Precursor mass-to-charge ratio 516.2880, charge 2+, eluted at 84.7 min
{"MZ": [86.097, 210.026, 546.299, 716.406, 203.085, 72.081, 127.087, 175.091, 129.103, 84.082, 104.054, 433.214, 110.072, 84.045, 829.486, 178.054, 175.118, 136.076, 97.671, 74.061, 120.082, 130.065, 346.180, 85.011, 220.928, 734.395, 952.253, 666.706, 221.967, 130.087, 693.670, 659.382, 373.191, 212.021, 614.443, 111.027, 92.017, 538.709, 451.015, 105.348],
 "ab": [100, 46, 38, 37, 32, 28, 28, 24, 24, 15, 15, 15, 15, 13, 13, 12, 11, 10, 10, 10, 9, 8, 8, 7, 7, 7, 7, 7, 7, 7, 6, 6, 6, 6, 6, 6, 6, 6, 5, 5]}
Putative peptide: AMIGIISGGGR
Confidence: 99%
Molecular formula: C43H78N14O13S
Theoretical neutral mass: 1030.5593 Da
Precursor error: +2.0 ppm
Protein match: 60S ribosomal protein L2, putative (LtaPh_3240721, A0A640KW35)
Taxon: Leishmania tarentolae
Measured neutral mass: 1030.561 Da
Order not shown by the fragments: A1-M2
Labelled peaks: {"imm. L/I": 86.097, "y6": 546.299, "y8": 716.406, "b2": 203.085, "a2": 175.091, "imm. M": 104.054, "y5": 433.214, "y9": 829.486, "y1": 175.118, "y4": 346.180, "y7": 659.382, "b4": 373.191}

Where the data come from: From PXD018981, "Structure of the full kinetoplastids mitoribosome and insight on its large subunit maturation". The study's record names Leishmania tarentolae and Trypanosoma cruzi cruzi. Proteins were proteolysed with trypsin. Mass spectrometer: Q Exactive.